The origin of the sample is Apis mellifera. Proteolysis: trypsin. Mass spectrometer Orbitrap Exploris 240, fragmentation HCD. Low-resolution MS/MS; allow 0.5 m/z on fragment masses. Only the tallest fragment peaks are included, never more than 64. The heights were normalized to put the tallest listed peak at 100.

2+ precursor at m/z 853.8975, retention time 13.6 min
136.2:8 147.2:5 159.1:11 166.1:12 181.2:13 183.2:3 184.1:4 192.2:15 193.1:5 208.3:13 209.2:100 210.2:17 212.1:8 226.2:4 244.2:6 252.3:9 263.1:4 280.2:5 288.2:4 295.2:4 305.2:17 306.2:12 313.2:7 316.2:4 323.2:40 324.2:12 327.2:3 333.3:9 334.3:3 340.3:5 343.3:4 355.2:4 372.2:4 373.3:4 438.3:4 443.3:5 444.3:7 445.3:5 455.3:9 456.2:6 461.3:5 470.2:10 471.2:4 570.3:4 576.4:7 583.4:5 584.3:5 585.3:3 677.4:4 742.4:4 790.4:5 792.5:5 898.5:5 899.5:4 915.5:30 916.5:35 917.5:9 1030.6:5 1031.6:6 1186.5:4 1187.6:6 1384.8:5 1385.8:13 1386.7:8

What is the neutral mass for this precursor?
1705.780 Da, calculated as (m/z − 1.00728) × 2.

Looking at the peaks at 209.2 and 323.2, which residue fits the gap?
The match is asparagine (N): gap 114.0, residue mass 114.0.

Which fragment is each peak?
y1 147.2
y2 333.3
y3 461.3
y4 576.4
y7 915.5
y8 1030.6
y10 1186.5
y12 1384.8
b2 209.2
b3 323.2
b7 677.4
b8 792.5
y2-NH3 316.2
y3-H2O 443.3
y3-NH3 444.3
y7-NH3 898.5
b2-NH3 192.2
b3-H2O 305.2
a2 181.2
a3 295.2
immonium W 159.1

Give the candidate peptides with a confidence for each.
AHNPTGVDPNQDQWK, 99%

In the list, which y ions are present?
y1, y2, y3, y4, y7, y8, y10 and y12.

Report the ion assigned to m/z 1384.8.
mz=1384.8; ion=y12; description=the last 12 residues (PTGVDPNQDQWK), charge 1+

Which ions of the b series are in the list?
b2, b3, b7 and b8.

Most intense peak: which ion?
That peak, m/z 209.2, is b2: the first 2 residues (AH), charge 1+.